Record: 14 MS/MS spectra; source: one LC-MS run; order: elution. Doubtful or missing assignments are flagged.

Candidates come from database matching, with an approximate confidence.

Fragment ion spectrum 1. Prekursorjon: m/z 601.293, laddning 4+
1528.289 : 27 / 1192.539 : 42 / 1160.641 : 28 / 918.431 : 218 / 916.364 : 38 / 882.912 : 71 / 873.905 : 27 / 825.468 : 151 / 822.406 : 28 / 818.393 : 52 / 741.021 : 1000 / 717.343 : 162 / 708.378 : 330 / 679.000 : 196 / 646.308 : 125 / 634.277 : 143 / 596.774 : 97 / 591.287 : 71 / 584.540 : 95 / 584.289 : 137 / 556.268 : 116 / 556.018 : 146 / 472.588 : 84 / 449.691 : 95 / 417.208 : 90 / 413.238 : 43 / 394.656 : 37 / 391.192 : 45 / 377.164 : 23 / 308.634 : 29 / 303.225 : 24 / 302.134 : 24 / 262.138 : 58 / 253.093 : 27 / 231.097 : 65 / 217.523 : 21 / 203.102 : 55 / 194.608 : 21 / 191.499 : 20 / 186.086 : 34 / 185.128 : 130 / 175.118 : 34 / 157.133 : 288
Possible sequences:
1. TEADAGADGQAPTGPTHPFVVAHR 90%
Observed mass: 2401.143 Da
Fragment annotation: 175.118 y1, 825.468 y7, 413.238 y7++, 708.378 y13++, 472.588 y13+++, 231.097 b2, 302.134 b3, 916.364 b10, 203.102 a2

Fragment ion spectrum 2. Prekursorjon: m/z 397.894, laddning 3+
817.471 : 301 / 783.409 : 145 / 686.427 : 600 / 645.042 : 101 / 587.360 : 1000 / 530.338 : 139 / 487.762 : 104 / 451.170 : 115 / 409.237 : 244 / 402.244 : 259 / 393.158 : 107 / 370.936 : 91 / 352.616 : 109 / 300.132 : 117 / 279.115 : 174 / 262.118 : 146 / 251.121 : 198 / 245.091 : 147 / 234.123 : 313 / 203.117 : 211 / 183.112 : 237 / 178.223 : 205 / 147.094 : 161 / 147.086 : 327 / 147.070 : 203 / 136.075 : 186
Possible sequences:
1. LNFMVGKLNR 99%
Observed mass: 1190.660 Da
Fragment annotation: 402.244 y3, 530.338 y4, 587.360 y5, 686.427 y6, 817.471 y7, 409.237 y7++, 234.123 int. NF-CO, 251.121 int. FM-CO, 262.118 int. NF, 279.115 int. FM, 393.158 int. NFM

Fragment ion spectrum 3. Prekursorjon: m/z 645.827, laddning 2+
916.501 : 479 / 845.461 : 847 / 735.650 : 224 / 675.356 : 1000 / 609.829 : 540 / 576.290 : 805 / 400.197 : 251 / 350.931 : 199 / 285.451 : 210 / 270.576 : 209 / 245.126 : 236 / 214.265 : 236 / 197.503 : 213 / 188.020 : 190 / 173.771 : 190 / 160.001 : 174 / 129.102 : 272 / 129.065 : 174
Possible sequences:
1. ASDTAGLVGAAMAR 90%
Observed mass: 1289.639 Da
Fragment annotation: 576.290 y6, 675.356 y7, 845.461 y9, 916.501 y10, 129.065 int. AG

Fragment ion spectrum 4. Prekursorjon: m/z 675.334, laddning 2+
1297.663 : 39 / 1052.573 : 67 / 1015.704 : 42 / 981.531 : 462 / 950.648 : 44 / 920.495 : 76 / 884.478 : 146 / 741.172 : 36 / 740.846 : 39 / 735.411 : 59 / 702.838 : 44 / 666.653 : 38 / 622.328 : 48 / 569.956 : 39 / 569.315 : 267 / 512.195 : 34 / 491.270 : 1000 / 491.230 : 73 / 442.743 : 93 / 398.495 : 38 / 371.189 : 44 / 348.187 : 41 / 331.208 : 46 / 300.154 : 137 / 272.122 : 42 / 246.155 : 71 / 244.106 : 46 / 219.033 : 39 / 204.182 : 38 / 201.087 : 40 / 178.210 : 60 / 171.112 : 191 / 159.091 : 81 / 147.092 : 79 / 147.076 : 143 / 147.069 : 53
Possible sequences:
1. WGADGQLQYVGR 90%
Observed mass: 1348.653 Da
Fragment annotation: 331.208 y3, 622.328 y5, 735.411 y6, 920.495 y8, 244.106 b2, 159.091 immonium W

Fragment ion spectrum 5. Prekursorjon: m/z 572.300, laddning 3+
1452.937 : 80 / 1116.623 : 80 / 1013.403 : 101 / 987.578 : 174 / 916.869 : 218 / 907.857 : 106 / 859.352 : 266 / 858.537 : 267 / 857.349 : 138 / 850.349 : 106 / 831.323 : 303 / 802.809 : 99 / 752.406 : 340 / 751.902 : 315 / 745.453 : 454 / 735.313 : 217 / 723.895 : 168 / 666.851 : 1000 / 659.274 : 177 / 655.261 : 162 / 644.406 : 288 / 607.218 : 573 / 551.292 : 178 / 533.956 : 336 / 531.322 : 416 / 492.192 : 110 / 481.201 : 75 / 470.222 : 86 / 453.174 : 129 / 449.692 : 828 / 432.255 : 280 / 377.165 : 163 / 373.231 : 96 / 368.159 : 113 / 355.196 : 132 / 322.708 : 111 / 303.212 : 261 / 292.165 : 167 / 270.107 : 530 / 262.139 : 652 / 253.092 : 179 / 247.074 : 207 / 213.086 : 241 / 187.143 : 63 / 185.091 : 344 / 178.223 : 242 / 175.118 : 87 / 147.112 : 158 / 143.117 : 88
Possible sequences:
1. DPGLSEEELTIVEKR 99%
Observed mass: 1713.878 Da
Fragment annotation: 175.118 y1, 303.212 y2, 432.255 y3, 531.322 y4, 644.406 y5, 322.708 y5++, 745.453 y6, 373.231 y6++, 858.537 y7, 987.578 y8, 1116.623 y9, 666.851 y11++, 751.902 y13++, 533.956 y14+++, 213.086 b2, 270.107 b3, 470.222 b5, 857.349 b8, 185.091 a2, 355.196 int. PGLS, 752.406 y13++ 13C

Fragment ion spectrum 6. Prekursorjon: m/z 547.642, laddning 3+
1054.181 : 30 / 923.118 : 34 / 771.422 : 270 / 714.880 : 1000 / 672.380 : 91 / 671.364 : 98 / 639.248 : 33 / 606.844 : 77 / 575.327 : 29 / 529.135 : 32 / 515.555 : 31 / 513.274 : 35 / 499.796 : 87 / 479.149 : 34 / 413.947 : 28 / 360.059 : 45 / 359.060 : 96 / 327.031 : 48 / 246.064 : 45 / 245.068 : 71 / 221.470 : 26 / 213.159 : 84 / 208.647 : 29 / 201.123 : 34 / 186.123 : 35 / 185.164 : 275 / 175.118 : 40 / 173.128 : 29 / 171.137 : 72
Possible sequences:
1. VLSEVDRVAPTWLR 99%
Observed mass: 1639.904 Da
Fragment annotation: 175.118 y1, 575.327 y4, 672.380 y5, 499.796 y8++, 606.844 y10++, 671.364 y11++, 714.880 y12++, 771.422 y13++, 213.159 b2, 185.164 a2, 173.128 int. LS-CO, 201.123 int. LS

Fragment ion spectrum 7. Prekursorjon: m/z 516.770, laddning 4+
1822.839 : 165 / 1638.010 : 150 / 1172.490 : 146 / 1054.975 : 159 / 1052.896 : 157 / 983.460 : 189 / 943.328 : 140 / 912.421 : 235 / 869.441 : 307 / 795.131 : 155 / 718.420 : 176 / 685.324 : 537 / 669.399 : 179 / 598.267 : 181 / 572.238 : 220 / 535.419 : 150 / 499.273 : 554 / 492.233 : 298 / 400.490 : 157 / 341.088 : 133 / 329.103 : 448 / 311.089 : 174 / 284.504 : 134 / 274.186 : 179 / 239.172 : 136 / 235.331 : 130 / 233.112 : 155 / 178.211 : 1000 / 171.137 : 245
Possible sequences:
1. RDGDQILAVIAGSAVNHDGR 90%
Observed mass: 2063.051 Da
Fragment annotation: 598.267 y5, 912.421 y9, 983.460 y10, 492.233 y10++, 572.238 b5, 685.324 b6, 869.441 b8

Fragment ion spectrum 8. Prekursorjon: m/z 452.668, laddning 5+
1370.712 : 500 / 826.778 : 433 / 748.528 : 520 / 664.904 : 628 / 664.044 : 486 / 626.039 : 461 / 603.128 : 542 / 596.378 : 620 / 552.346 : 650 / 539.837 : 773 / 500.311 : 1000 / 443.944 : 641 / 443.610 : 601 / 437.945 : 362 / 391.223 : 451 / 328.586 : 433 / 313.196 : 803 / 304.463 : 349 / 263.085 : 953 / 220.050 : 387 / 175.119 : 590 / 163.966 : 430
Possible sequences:
1. RVGLDGYGLHIIERVPLPVR 90%
Observed mass: 2258.304 Da
Fragment annotation: 175.119 y1, 539.837 y9++, 596.378 y10++, 664.904 y11++, 443.610 y11+++, 500.311 y13+++, 313.196 b3, 443.944 y11+++ 13C

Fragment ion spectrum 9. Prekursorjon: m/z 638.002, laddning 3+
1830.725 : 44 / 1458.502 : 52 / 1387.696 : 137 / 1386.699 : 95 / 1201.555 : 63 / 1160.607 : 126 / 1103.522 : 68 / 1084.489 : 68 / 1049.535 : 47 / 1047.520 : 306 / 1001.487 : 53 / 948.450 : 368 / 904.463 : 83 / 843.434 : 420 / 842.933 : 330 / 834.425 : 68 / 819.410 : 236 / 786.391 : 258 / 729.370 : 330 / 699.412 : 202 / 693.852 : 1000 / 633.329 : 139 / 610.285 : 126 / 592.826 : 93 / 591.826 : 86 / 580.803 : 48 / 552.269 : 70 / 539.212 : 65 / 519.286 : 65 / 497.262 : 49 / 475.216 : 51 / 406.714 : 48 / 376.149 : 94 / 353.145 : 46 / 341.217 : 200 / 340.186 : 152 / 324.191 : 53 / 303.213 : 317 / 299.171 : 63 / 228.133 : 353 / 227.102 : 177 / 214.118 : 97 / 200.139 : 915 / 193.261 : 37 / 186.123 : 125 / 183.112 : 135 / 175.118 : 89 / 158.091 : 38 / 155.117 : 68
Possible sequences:
1. NLLNAPEIVEWNTDKR 99%
Observed mass: 1910.984 Da
Fragment annotation: 175.118 y1, 303.213 y2, 519.286 y4, 633.329 y5, 819.410 y6, 948.450 y7, 1047.520 y8, 1160.607 y9, 580.803 y9++, 1386.699 y11, 693.852 y11++, 729.370 y12++, 786.391 y13++, 842.933 y14++, 228.133 b2, 341.217 b3, 158.091 y1-NH3, 834.425 y14-NH3++, 324.191 b3-NH3, 200.139 a2, 227.102 int. PE, 299.171 int. LNA, 340.186 int. PEI, 843.434 y14++ 13C, 1387.696 y11 13C

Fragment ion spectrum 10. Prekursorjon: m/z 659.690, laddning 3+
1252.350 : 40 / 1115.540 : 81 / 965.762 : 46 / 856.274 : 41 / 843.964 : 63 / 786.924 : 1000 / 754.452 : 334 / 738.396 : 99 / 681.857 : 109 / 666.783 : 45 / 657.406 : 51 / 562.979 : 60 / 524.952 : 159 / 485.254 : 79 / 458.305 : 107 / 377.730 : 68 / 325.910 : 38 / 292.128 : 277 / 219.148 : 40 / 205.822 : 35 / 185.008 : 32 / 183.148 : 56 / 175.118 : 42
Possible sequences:
1. SGFLPLGNADRIYDAVIR 90%
Observed mass: 1976.048 Da
Fragment annotation: 175.118 y1, 458.305 y4, 681.857 y12++, 738.396 y13++, 786.924 y14++, 292.128 b3

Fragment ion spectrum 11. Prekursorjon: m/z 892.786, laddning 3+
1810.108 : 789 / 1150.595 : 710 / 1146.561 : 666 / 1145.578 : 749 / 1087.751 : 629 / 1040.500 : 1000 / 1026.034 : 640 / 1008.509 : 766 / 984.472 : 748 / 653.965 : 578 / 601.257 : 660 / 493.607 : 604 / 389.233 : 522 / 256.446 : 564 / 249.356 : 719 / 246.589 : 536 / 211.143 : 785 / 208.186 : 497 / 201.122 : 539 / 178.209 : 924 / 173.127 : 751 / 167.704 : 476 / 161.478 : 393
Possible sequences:
1. SLGEPIIELGSTVDDAAGEAYDKVAR 60%
Observed mass: 2675.336 Da
Fragment annotation: 1008.509 y9, 1150.595 y11, 1040.500 y20++, 1145.578 y22++, 201.122 b2, 173.127 a2

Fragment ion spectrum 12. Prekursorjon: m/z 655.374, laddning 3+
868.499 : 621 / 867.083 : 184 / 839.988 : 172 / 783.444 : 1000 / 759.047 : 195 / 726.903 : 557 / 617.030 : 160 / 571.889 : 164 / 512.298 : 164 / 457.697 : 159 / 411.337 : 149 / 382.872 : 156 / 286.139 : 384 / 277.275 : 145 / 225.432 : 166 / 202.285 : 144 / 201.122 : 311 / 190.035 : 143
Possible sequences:
1. DLGILGLLYQLPEHARR 90%
Observed mass: 1963.100 Da
Fragment annotation: 726.903 y12++, 783.444 y13++, 839.988 y14++, 868.499 y15++, 617.030 y16+++, 286.139 b3, 201.122 a2

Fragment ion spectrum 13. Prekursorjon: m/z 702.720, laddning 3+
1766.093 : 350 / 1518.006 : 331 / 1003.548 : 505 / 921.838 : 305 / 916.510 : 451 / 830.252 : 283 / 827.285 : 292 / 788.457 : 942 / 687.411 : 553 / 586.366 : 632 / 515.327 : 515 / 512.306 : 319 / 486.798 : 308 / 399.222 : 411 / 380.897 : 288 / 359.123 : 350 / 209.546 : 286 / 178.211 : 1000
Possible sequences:
1. LGLDLIDVTYSGATTAQVLR 90%
Observed mass: 2105.138 Da
Fragment annotation: 515.327 y4, 586.366 y5, 687.411 y6, 788.457 y7, 916.510 y9, 1003.548 y10, 399.222 b4, 512.306 b5

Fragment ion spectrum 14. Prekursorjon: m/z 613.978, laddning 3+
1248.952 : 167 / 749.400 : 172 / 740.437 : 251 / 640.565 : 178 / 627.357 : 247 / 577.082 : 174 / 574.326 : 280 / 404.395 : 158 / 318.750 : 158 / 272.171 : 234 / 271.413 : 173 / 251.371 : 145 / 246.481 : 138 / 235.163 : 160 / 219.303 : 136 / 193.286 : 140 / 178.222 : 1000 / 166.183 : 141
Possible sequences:
1. QGLASWYMYLNQLPR 60%
Observed mass: 1838.912 Da
Fragment annotation: 272.171 y2, 627.357 y5, 740.437 y6

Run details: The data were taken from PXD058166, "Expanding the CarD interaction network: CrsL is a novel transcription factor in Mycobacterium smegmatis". The sample was sourced from Mycolicibacterium smegmatis. Recorded for this sample: material: cells; genotype: wild type (untagged); time: stationary phase (24 h); medium: Middlebrook 7H9 with 0.2% glycerol and 0.05% Tween 80; extract: anti-FLAG immunoprecipitation eluate. The sample was digested using trypsin. Precursors were fragmented using HCD; instrument: Orbitrap Fusion Lumos.